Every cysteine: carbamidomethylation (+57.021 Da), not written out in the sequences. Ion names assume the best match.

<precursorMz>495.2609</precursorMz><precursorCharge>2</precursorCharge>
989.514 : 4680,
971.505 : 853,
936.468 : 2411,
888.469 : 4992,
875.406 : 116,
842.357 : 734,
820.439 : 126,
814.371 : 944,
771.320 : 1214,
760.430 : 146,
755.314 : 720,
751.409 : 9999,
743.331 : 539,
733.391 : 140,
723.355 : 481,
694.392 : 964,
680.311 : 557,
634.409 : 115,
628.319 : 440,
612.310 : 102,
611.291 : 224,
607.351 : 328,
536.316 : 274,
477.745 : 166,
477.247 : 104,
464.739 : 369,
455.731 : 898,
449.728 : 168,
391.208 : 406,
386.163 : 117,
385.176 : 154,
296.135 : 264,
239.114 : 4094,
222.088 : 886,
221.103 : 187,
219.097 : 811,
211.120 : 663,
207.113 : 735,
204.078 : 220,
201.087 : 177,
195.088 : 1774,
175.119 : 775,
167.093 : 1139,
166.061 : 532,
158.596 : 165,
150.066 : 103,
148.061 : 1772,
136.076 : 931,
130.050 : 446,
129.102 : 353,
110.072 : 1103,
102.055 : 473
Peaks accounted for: 175.119 is y1, 536.316 is y4, 607.351 is y5, 694.392 is y6, 751.409 is y7, 888.469 is y8, 239.114 is b2, 296.135 is b3, 221.103 is b2-H2O, 211.120 is a2, 989.514 is precursor, 167.093 is internal-HG-CO, 195.088 is internal-HG, 110.072 is H immonium
Top hit: THGSALFTR
Certainty: very strong, 99%
Runners-up: none found
Mods: none | Calculated mass: 988.5090 Da | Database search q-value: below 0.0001 | Organism: Escherichia coli | Neutral mass: 988.507 Da | Residues the ladder does not order: L6-T8

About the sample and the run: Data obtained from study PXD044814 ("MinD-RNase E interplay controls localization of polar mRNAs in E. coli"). Material from Escherichia coli was analysed. Sample conditions: strain: chi1488 (minicell-producing); material: minicells (cell poles); extract: anti-GFP pull-down of MS2-GFP-bound RNA, on-bead tryptic digest. Protein cleavage by trypsin. Measured on Q Exactive Plus. Multiply charged fragments may be listed at their singly charged m/z, since the data were charge-deconvoluted.